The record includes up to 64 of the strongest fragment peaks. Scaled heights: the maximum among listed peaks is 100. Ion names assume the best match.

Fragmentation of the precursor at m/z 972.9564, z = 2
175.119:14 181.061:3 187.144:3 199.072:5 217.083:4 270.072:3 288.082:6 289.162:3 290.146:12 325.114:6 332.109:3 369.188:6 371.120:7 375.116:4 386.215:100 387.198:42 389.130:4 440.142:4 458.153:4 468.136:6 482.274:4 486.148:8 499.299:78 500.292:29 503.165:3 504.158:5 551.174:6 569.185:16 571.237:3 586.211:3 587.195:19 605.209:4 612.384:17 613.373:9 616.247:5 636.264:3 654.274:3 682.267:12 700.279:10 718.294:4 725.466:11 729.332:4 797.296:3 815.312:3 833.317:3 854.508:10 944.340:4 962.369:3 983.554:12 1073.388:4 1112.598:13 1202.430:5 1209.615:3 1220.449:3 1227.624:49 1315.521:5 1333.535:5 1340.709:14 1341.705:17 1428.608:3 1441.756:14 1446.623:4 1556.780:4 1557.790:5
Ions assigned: 175.119: y1 | 199.072: b2-H2O | 217.083: b2 | 288.082: int GN[+0.9840]D | 289.162: y2 | 332.109: int N[+0.9840]DT | 369.188: y3-NH3 | 371.120: b4-H2O | 375.116: int SGN[+0.9840]D | 386.215: y3 | 389.130: b4 | 482.274: y4-NH3 | 486.148: b5-H2O | 499.299: y4 | 503.165: int DEEE | 504.158: b5 | 587.195: b6-H2O | 605.209: b6 | 612.384: y5 | 700.279: b7-H2O | 718.294: b7 | 725.466: y6 | 815.312: b8-H2O | 833.317: b8 | 854.508: y7 | 944.340: b9-H2O | 962.369: b9 | 983.554: y8 | 1073.388: b10-H2O | 1112.598: y9 | 1202.430: b11-H2O | 1209.615: y10-H2O | 1220.449: b11 | 1227.624: y10 | 1315.521: b12-H2O | 1333.535: b12 | 1340.709: y11 | 1341.705: y11 M+1 | 1428.608: b13-H2O | 1441.756: y12 | 1446.623: b13 | 1556.780: y13 | 1557.790: y13 M+1
Match: ESGN[+0.9840]DTIDEEELILPNR
Confidence in the match: firm, 98%
PTMs: deamidation on N4
Chemical formula: C80H129N21O35
Precursor mass error: +1.2 ppm
Share of listed intensity explained: 74%
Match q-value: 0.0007
From protein: PHD finger protein 3 (PHF3, Q92576)
Taxon: Homo sapiens

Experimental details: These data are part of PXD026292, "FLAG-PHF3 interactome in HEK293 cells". The sample comes from Homo sapiens. Sample details: strain: HEK293T; material: cells (anti-FLAG immunoprecipitate); time: 48 h after transfection. Cleavage enzyme: trypsin. Acquired on Q Exactive with HCD.